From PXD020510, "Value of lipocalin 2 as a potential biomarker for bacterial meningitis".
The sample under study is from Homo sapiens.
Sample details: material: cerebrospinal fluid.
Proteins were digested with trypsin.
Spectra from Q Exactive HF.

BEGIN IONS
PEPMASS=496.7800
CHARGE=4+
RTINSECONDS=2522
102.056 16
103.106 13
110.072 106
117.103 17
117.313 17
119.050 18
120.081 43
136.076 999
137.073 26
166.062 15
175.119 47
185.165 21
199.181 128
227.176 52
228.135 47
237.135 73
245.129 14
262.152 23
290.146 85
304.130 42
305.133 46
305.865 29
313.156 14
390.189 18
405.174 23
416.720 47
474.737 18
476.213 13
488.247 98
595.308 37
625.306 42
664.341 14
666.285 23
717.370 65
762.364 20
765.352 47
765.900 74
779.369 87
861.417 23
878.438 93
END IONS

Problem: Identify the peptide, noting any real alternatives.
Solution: LIVQPPFLQSVHHPESR
Estimated confidence: fairly high, 90%

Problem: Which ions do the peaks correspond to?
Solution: 175.119 y1, 262.152 y2, 488.247 y4, 625.306 y5, 313.156 y5++, 762.364 y6, 474.737 y8++, 595.308 y10++, 717.370 y12++, 765.900 y13++, 227.176 b2, 199.181 a2, 102.056 immonium E, 110.072 immonium H, 120.081 immonium F

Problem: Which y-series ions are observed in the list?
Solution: y1, y2, y4, y5, y6, y8, y10, y12 and y13.